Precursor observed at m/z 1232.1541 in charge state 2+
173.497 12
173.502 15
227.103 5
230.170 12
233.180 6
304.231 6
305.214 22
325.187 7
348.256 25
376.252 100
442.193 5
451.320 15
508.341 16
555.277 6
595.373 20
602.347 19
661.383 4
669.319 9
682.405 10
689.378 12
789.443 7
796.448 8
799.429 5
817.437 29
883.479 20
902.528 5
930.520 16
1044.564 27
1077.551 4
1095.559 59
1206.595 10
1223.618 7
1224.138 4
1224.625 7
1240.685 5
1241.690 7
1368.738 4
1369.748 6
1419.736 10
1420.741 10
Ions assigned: internal PE 227.103 | cleaved tag 305.214 | internal INP 325.187 | a1 348.256 | b1 376.252 | internal PESQ 442.193 | y1 451.320 | y2 508.341 | internal PESQI 555.277 | y3 595.373 | b3 602.347 | a4 661.383 | internal PESQIN 669.319 | y4 682.405 | b4 689.378 | a5 789.443 | y5 796.448 | b5-H2O 799.429 | b5 817.437 | y6 883.479 | a6 902.528 | b6 930.520 | b7 1044.564 | y8-H2O 1077.551 | y8 1095.559 | y9-NH3 1206.595 | y9 1223.618 | y9 isotope 1224.625 | b9 1240.685 | b9 isotope 1241.690 | b10 1368.738 | b10 isotope 1369.748 | y11 1419.736 | y11 isotope 1420.741
Candidates, best first:
* (tmtpro)-APESQINPVQPDSNSSGK(tmtpro) (0.99)
Modifications: a TMTpro tag on the N-terminus and a TMTpro tag on K18 | Calculated monoisotopic mass: 2462.2898 Da | Error: +1.6 ppm | Bond coverage: 14 of 17 | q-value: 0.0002 | Protein match: Low-density lipoprotein receptor-related protein 11 (Lrp11, F1M753) | Species: Rattus norvegicus

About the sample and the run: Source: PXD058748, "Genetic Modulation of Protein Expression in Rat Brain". Species: Rattus norvegicus. Conditions of this sample: material: whole brain. The peptides result from digestion with trypsin. Spectra were acquired by HCD fragmentation; the instrument was Orbitrap Fusion.